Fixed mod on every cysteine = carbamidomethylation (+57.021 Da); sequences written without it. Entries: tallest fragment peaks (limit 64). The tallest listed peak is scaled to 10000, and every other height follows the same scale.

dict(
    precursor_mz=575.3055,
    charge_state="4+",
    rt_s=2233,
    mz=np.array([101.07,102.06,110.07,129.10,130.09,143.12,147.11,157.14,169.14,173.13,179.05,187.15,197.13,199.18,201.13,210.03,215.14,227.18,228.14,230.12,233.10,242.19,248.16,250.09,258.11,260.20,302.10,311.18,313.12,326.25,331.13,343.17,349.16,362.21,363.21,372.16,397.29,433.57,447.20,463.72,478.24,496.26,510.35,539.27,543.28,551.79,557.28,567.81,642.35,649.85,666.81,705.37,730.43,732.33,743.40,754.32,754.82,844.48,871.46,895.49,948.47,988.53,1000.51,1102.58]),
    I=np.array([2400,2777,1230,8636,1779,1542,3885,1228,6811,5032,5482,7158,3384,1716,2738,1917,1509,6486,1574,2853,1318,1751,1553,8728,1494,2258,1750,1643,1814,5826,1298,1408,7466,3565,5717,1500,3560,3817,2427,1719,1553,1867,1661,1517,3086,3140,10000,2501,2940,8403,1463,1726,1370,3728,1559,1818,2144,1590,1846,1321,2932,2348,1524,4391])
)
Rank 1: LKDGEVTQEPVNGSNGYHIIK - very high
PTMs: none; Calculated mass: 2297.1652 Da; Mass error: +12.0 ppm; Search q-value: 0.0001; Source protein: Foldase protein PrsA (prsA, A0AAW9K647); Position in protein: 205-225; Order not fixed by the main ion series: L1-K2, D3-E5, P10-V11, N15-Y17
Peak assignments:
101.07 Q immonium
102.06 E immonium
110.07 H immonium
129.10 y(1)-18
130.09 y(1)-17
147.11 y(1)
187.15 y(3)^2+
242.19 b(2)
260.20 y(2)
302.10 int. DGE
311.18 y(8)^3+
433.57 y(12)^3+
510.35 y(4)
543.28 b(5)
551.79 y(10)^2+
642.35 b(6)
649.85 y(12)^2+
705.37 y(13)-18^2+
743.40 b(7)
844.48 y(7)
871.46 b(8)
988.53 y(9)
1000.51 b(9)
1102.58 y(10)

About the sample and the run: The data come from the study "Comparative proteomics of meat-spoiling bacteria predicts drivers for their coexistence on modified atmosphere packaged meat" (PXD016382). The sample: material: bacterial cells; medium: meat simulation medium; time: exponential growth phase. The protease here was trypsin. Run on Q Exactive HF-X, fragmented with HCD.